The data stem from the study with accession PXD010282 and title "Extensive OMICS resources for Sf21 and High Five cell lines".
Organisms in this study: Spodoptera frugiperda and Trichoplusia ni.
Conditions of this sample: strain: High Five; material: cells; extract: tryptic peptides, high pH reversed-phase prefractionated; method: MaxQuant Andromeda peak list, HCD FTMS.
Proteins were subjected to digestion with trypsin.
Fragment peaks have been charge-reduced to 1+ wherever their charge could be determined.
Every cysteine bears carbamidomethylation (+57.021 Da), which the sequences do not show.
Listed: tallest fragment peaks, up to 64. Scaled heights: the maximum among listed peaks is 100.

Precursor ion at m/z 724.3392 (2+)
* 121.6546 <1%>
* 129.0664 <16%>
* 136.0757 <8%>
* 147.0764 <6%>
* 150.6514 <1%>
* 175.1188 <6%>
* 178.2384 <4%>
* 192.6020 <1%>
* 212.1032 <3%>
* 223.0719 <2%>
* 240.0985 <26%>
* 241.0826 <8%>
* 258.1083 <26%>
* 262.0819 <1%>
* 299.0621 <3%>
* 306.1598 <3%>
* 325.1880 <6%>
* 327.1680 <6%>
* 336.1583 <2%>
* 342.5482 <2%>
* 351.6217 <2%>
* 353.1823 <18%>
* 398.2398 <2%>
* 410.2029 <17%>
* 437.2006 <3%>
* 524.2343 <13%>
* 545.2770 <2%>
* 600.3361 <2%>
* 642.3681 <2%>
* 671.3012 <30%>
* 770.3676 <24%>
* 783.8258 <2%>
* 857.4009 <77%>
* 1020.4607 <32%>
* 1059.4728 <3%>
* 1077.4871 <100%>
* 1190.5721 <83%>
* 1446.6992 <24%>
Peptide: EQLGYSVFSMMR [99%]
PTMs: none | Chemical formula: C63H98N16O19S2 | Calculated monoisotopic mass: 1446.6636 Da | Share of listed intensity explained: 84% | Cleavages seen: 10 of 11 | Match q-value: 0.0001 | Observed mass: 1446.664 Da | Residues the ladder does not order: E1-Q2
Fragment assignments:
* 121.6546 <1%> [unassigned]
* 129.0664 <16%> [unassigned]
* 136.0757 <8%> [imm Y]
* 147.0764 <6%> [unassigned]
* 150.6514 <1%> [unassigned]
* 175.1188 <6%> [y1]
* 178.2384 <4%> [unassigned]
* 192.6020 <1%> [unassigned]
* 212.1032 <3%> [unassigned]
* 223.0719 <2%> [unassigned]
* 240.0985 <26%> [b2-H2O]
* 241.0826 <8%> [b2-NH3]
* 258.1083 <26%> [b2]
* 262.0819 <1%> [unassigned]
* 299.0621 <3%> [unassigned]
* 306.1598 <3%> [y2]
* 325.1880 <6%> [unassigned]
* 327.1680 <6%> [unassigned]
* 336.1583 <2%> [unassigned]
* 342.5482 <2%> [unassigned]
* 351.6217 <2%> [unassigned]
* 353.1823 <18%> [b3-H2O]
* 398.2398 <2%> [unassigned]
* 410.2029 <17%> [b4-H2O]
* 437.2006 <3%> [y3]
* 524.2343 <13%> [y4]
* 545.2770 <2%> [unassigned]
* 600.3361 <2%> [unassigned]
* 642.3681 <2%> [unassigned]
* 671.3012 <30%> [y5]
* 770.3676 <24%> [y6]
* 783.8258 <2%> [unassigned]
* 857.4009 <77%> [y7]
* 1020.4607 <32%> [y8]
* 1059.4728 <3%> [y9-H2O]
* 1077.4871 <100%> [y9]
* 1190.5721 <83%> [y10]
* 1446.6992 <24%> [unassigned]